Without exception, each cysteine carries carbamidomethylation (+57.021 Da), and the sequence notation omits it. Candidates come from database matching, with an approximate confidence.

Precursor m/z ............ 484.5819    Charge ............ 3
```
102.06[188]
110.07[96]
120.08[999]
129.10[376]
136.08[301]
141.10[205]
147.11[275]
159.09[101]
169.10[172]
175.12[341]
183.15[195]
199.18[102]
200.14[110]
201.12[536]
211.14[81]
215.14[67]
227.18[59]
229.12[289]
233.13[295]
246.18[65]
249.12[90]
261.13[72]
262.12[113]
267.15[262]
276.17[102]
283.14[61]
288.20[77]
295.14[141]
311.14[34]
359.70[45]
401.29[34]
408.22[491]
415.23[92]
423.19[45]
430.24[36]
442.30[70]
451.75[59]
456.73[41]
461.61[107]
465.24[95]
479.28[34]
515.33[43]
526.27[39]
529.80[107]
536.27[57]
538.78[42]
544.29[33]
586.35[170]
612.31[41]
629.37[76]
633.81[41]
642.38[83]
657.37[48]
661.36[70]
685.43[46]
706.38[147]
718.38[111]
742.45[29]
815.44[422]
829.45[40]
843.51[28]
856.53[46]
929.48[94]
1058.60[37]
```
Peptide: VEFFNPGGSVKDR [very high]
Mods: none | Elemental formula: C65H98N18O20 | Calculated mass: 1450.7205 Da | Matched intensity: 49% | Bonds covered: 7 of 12 | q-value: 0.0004
Assigned peaks:
102.06: immonium E
120.08: immonium F
175.12: y1+
201.12: a2+
229.12: b2+
262.12: internal FN
267.15: internal FF-CO
295.14: internal FF
359.70: y7++
408.22: y8++
456.73: y9-NH3++
465.24: y9++
538.78: y10++
612.31: y11++
661.36: y6+
718.38: y7+
815.44: y8+
929.48: y9+

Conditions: Digestion of the proteins employed trypsin. The instrument used was Q Exactive HF.